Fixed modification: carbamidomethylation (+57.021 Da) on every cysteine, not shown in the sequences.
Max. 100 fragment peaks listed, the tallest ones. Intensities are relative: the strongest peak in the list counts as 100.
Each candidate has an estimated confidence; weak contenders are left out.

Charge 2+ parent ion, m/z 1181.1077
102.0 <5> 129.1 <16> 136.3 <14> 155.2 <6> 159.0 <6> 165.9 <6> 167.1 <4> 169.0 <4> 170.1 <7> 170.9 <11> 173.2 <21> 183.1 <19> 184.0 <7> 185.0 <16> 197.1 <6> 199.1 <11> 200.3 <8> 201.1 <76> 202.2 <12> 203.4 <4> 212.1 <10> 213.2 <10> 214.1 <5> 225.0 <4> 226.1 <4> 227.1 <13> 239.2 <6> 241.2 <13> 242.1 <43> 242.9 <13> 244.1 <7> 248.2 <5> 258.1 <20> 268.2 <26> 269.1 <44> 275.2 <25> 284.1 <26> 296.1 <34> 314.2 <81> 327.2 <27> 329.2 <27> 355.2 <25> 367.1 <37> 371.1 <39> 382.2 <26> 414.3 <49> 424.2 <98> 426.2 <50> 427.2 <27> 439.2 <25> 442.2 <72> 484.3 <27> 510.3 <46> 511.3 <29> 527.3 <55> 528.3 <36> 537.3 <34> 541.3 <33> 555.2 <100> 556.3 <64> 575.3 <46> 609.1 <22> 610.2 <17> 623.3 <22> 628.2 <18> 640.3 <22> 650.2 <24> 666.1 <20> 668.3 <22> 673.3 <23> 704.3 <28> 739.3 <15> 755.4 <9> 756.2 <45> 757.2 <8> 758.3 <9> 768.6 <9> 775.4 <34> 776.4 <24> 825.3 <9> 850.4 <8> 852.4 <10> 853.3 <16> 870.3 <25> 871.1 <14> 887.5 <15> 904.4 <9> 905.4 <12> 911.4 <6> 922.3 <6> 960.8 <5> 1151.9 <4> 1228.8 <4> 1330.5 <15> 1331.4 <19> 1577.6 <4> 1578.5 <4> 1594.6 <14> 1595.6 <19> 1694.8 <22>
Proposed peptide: EALAGLLVTYPNSQEAENWKK
Probability correct: 99%
Monoisotopic mass: 2360.2012 Da
Error: -0.2 ppm
Share of listed intensity explained: 43%
Cleavages seen: 12 of 20
Fragment matches:
- a1, 102.0
- y1-H2O, 129.1
- W immonium, 159.0
- a2, 173.2
- b2-H2O, 183.1
- b2, 201.1
- y2-NH3, 258.1
- y2, 275.2
- b3-H2O, 296.1
- b3, 314.2
- b4-H2O, 367.1
- a5, 414.3
- b5-H2O, 424.2
- b5, 442.2
- a6, 527.3
- b6-H2O, 537.3
- b6, 555.2
- y4, 575.3
- a7, 640.3
- b7, 668.3
- y5, 704.3
- y6-NH3, 758.3
- y6, 775.4
- y7, 904.4
- y11, 1330.5
- y13-NH3, 1577.6
- y13-NH3 isotope, 1578.5
- y13, 1594.6

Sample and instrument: Cleaved with trypsin. Instrument | Orbitrap Fusion Lumos. Fragment tolerance: 0.5 m/z.